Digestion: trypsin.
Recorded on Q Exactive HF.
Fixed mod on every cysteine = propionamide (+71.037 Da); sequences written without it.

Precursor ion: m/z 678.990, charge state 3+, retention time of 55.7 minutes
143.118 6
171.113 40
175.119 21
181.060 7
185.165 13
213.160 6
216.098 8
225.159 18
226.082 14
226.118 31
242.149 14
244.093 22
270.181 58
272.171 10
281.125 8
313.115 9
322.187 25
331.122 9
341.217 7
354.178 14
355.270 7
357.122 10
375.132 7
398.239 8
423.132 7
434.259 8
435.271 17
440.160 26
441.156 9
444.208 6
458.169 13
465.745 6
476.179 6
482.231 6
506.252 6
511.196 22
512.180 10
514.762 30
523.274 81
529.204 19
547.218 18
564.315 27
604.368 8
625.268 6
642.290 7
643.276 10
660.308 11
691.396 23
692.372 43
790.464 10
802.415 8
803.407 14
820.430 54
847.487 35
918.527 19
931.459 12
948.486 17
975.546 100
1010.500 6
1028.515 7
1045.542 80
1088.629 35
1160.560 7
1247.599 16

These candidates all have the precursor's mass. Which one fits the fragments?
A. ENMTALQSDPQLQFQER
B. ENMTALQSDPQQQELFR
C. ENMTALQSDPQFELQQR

Final answer: B, ENMTALQSDPQQQELFR. b and y ions with a match: 13 for A, 16 for B and 12 for C.

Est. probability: 0.99
Peak assignments:
| m/z | ion |
|---|---|
| 175.119 | y1 |
| 322.187 | y2 |
| 435.271 | y3 |
| 564.315 | y4 |
| 692.372 | y5 |
| 820.430 | y6 |
| 948.486 | y7 |
| 1045.542 | y8 |
| 523.274 | y8^2 |
| 1160.560 | y9 |
| 1247.599 | y10 |
| 244.093 | b2 |
| 375.132 | b3 |
| 476.179 | b4 |
| 547.218 | b5 |
| 660.308 | b6 |
| 802.415 | y6-H2O |
| 803.407 | y6-NH3 |
| 931.459 | y7-NH3 |
| 465.745 | y7-H2O^2 |
| 1028.515 | y8-NH3 |
| 514.762 | y8-NH3^2 |
| 226.082 | b2-H2O |
| 357.122 | b3-H2O |
| 458.169 | b4-H2O |
| 529.204 | b5-H2O |
| 642.290 | b6-H2O |
| 643.276 | b6-NH3 |
| 216.098 | a2 |
| 226.118 | internal PQ |
| 242.149 | internal LQ |
| 313.115 | internal QSD-H2O |
| 331.122 | internal QSD |
| 354.178 | internal PQQ |
| 444.208 | internal LQSD |
| 482.231 | internal PQQQ |
Likely interfering peptide: VAVIGAGVSGLSSIK, 2+, precursor 679.41. Ions: b2 171.113, b3 270.181, y4 434.259, y6 604.368, y7 691.396, y8 790.464, y9 847.487, y10 918.527, y11 975.546, y12 1088.629